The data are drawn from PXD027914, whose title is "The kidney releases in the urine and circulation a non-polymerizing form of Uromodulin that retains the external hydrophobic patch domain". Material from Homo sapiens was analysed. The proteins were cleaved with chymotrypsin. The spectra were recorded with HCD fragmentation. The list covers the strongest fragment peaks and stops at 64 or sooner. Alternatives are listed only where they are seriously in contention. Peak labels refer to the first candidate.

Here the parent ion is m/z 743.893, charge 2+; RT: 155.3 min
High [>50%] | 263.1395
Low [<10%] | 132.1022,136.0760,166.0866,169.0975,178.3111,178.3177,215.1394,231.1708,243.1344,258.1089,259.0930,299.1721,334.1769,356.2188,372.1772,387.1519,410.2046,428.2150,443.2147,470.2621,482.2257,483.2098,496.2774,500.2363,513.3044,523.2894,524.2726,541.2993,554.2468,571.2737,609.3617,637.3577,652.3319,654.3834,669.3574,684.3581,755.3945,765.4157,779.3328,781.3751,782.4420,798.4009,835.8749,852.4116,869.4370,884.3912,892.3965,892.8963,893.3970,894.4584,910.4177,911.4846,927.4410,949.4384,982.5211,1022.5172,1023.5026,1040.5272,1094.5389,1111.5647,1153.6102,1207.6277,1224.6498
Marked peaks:
- 166.0866: y1+
- 263.1395: y2+
- 334.1769: y3+
- 243.1344: b2+
- 356.2188: b3+
- 470.2621: b4+
- 541.2993: b5+
- 654.3834: b6+
- 782.4420: b7+
- 911.4846: b8+
- 1040.5272: b9+
- 1153.6102: b10+
- 1224.6498: b11+
- 523.2894: b5-H2O+
- 524.2726: b5-NH3+
- 637.3577: b6-NH3+
- 765.4157: b7-NH3+
- 894.4584: b8-NH3+
- 1022.5172: b9-H2O+
- 1023.5026: b9-NH3+
- 1207.6277: b11-NH3+
- 215.1394: a2+
- 513.3044: a5+
- 169.0975: int. AP
- 258.1089: int. QE
- 259.0930: int. EE
- 299.1721: int. LNA
- 372.1772: int. EEL
- 387.1519: int. QEE
- 428.2150: int. ELNA
- 443.2147: int. EELA
- 500.2363: int. LQEE
Match: IELNALQEELAPF (confident, 99%)
PTMs: none
Calculated monoisotopic mass: 1485.7715 Da
Backbone bonds with an ion: 11 of 12
Protein's organism: Homo sapiens
Order taken from the database: I1-E2